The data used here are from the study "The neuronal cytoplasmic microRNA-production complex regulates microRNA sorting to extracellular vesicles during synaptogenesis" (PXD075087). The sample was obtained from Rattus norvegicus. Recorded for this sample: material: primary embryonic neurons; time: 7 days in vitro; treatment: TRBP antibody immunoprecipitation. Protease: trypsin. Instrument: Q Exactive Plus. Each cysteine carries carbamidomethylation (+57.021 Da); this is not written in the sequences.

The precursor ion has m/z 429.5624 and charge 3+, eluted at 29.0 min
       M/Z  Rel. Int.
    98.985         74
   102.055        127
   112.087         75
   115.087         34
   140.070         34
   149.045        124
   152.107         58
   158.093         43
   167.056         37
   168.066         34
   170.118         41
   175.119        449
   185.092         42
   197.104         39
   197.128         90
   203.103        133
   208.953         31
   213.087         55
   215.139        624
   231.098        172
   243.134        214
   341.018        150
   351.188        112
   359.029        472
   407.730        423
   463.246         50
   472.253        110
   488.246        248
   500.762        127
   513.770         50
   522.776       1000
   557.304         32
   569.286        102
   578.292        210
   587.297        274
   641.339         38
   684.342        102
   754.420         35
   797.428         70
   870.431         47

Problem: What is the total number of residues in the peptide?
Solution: 11 residues.

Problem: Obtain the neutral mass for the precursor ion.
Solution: Computed: 1285.665 Da. Method: (m/z − 1.00728) × 3.

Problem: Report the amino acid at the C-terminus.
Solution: That is arginine (R).

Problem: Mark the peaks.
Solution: 102.055 is E immonium, 112.087 is R-NH3 immonium, 158.093 is y1-NH3, 175.119 is y1, 185.092 is internal-PS, 203.103 is internal-ET-CO, 213.087 is internal-ET-H2O, 215.139 is a2, 231.098 is internal-ET, 243.134 is b2, 351.188 is y6++, 407.730 is y7++, 463.246 is y8-H2O++, 472.253 is y8++, 488.246 is y4, 513.770 is y9-H2O++, 522.776 is y9++, 578.292 is y10-H2O++, 587.297 is y10++, 684.342 is y6-NH3, 797.428 is y7-NH3

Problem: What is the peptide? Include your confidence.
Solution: LETELGRPSER
Estimated confidence: near certain, 99%
Other contenders: none in contention

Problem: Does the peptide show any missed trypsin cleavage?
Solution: Zero missed sites.

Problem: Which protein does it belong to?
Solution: SET binding factor 1 (Sbf1, M0RAP5), residues 1686 to 1696; number of other genes with the same peptide: 1.